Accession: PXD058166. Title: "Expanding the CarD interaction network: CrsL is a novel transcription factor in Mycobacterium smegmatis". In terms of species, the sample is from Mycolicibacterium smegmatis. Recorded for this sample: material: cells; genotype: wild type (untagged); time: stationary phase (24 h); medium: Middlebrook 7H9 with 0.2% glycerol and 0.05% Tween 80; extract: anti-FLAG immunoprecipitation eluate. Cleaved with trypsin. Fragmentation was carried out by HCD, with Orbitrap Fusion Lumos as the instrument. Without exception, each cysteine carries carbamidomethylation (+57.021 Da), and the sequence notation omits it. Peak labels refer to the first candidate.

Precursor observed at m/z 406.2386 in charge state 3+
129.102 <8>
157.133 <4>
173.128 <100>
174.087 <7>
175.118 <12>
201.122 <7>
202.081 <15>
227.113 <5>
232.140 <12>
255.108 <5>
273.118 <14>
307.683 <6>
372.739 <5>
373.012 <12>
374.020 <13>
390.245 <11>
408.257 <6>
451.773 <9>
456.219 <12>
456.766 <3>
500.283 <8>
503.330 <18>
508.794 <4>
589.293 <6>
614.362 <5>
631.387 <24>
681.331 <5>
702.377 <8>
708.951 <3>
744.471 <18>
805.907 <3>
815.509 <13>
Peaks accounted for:
| m/z | ion |
|---|---|
| 173.128 | a2 |
| 174.087 | int. NS-CO |
| 175.118 | y1 |
| 201.122 | b2 |
| 202.081 | int. NS |
| 255.108 | int. NSA-H2O |
| 273.118 | int. NSA |
| 307.683 | y5-NH3^2+ |
| 372.739 | y6^2+ |
| 390.245 | y3 |
| 408.257 | y7^2+ |
| 451.773 | y8^2+ |
| 500.283 | y9-NH3^2+ |
| 503.330 | y4 |
| 508.794 | y9^2+ |
| 614.362 | y5-NH3 |
| 631.387 | y5 |
| 744.471 | y6 |
| 815.509 | y7 |
Possible sequences:
1) SINSALQLSKR (high, 99%)
Formula: C51H93N17O17; Theoretical neutral mass: 1215.6935 Da; Share of listed intensity explained: 75%; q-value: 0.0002; Source protein: Ribonucleoside-diphosphate reductase subunit alpha 1 (nrdE1, P0CG99); Organism: Mycolicibacterium smegmatis; Residues whose order the peaks leave open: S1-I2, S9-K10